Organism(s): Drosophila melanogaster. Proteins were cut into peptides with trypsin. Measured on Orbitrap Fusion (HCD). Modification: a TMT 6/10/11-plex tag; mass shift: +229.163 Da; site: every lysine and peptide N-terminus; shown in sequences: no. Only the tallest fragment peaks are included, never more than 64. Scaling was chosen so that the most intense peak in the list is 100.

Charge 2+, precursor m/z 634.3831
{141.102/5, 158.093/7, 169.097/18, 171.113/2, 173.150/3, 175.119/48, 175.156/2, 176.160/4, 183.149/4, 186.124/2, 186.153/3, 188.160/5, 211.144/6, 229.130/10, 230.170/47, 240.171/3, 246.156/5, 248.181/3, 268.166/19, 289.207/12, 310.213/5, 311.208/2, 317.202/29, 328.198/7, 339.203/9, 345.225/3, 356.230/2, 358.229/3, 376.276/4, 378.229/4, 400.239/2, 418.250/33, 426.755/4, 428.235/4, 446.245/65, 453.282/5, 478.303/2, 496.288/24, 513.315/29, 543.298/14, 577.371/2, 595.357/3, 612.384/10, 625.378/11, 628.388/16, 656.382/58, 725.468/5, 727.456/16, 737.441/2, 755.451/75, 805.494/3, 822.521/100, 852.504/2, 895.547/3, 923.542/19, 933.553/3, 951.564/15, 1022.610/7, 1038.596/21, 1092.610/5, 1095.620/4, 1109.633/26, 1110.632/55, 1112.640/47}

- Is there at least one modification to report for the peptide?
  Modifications to report: none.

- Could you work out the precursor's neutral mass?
  Take the m/z, subtract 1.00728, multiply what remains by 2, and you get 1266.752 Da.

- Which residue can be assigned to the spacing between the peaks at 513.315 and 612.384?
  The gap amounts to 99.069; the matching residue is valine (V) at residue mass 99.068.

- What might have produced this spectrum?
  SEPIVPAVAR
ID confidence: very strong, 99%
Not ruled out: none close

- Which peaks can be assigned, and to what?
  141.102 is internal PA-CO, 158.093 is y1-NH3, 169.097 is internal PA, 171.113 is internal AV, 175.119 is y1, 183.149 is internal PI-CO, 211.144 is internal PI, 229.130 is y2-NH3, 230.170 is whole tag, 246.156 is y2, 268.166 is internal VPA, 289.207 is a1, 310.213 is internal PIV, 317.202 is b1, 328.198 is y3-NH3, 339.203 is internal PAVA, 345.225 is y3, 418.250 is a2, 428.235 is b2-H2O, 446.245 is b2, 478.303 is internal PIVPA, 496.288 is y5-NH3, 513.315 is y5, 543.298 is b3, 577.371 is internal PIVPAV, 595.357 is y6-NH3, 612.384 is y6, 625.378 is precursor-H2O²⁺, 628.388 is a4, 656.382 is b4, 725.468 is y7, 727.456 is a5, 737.441 is b5-H2O, 755.451 is b5, 805.494 is y8-NH3, 822.521 is y8, 852.504 is b6, 895.547 is a7, 923.542 is b7, 933.553 is y9-H2O, 951.564 is y9, 1022.610 is b8